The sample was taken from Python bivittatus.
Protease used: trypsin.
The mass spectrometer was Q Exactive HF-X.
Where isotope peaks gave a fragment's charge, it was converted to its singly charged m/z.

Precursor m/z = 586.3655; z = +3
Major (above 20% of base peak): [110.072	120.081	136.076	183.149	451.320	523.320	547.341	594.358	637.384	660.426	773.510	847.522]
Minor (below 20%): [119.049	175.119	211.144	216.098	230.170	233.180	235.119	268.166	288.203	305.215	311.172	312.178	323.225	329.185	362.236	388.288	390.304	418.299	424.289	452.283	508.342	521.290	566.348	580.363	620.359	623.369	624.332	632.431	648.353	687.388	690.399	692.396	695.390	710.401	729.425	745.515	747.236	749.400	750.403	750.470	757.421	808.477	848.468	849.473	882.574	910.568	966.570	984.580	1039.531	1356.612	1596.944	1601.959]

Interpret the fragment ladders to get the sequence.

Precursor m/z 586.3655, charge 3+, neutral mass 1756.075 Da.

y series, C-terminal end first, starting from the mass of water plus a proton (19.018):
y1 451.320: +432.302 = K(+304.21)
y2 580.363: +129.043 = E
y3 637.384: +57.021 = G
y4 750.470: +113.086 = L/I
y5 847.522: +97.052 = P
y6 984.580: +137.058 = H
Difference between MH+ and the last y ion: 772.50 = a gap of unknown composition

For the b series, read from the N-terminus and start from a proton (1.007):
b1 418.299: +417.292 = L/I with the terminal +304.21
b2 547.341: +129.042 = E
b3 660.426: +113.085 = L/I
b4 773.510: +113.084 = L/I
b5 910.568: +137.058 = H

matched_peptide = (tmtpro)-LELLHPLGEK(tmtpro); calculated_mass = 1756.074 Da. The ladders do not distinguish L from I.

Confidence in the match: 99%
Labelled peaks:
| m/z | ion |
|---|---|
| 451.320 | y1 |
| 580.363 | y2 |
| 637.384 | y3 |
| 750.470 | y4 |
| 847.522 | y5 |
| 984.580 | y6 |
| 418.299 | b1 |
| 547.341 | b2 |
| 660.426 | b3 |
| 773.510 | b4 |
| 910.568 | b5 |
| 620.359 | y3-NH3 |
| 966.570 | y6-H2O |
| 390.304 | a1 |
| 632.431 | a3 |
| 745.515 | a4 |
| 882.574 | a5 |
| 183.149 | internal-PL-CO |
| 211.144 | internal-PL |
| 235.119 | internal-HP |
| 268.166 | internal-PLG |
| 110.072 | imm H |
| 305.215 | tag ion |